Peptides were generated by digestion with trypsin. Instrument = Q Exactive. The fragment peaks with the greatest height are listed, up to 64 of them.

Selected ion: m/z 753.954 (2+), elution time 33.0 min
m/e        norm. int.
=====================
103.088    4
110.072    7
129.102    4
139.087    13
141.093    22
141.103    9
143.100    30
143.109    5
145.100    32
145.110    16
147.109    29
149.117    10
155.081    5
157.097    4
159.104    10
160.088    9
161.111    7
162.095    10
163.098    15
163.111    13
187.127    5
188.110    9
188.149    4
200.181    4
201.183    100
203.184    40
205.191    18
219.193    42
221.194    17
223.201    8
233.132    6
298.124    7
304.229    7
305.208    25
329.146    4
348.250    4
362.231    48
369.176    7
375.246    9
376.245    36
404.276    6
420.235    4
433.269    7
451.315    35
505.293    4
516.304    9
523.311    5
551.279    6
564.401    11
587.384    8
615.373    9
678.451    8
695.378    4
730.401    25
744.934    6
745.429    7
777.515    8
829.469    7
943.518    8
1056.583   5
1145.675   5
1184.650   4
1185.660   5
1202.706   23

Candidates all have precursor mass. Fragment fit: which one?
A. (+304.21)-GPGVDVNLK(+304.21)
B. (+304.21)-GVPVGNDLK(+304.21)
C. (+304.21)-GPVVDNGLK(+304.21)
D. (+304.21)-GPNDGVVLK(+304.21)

Candidate A: (+304.21)-GPGVDVNLK(+304.21). Per candidate, the matched b and y ions number 12 for A, 6 for B, 6 for C and 6 for D.

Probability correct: 99%
Assigned peaks: {"329.146": "internal-DVN", "362.231": "b_1+", "369.176": "internal-PGVD", "451.315": "y_1+", "516.304": "b_3+", "564.401": "y_2+", "615.373": "b_4+", "678.451": "y_3+", "730.401": "b_5+", "745.429": "precursor-NH3++", "777.515": "y_4+", "829.469": "b_6+", "943.518": "b_7+", "1056.583": "b_8+", "1145.675": "y_8+"}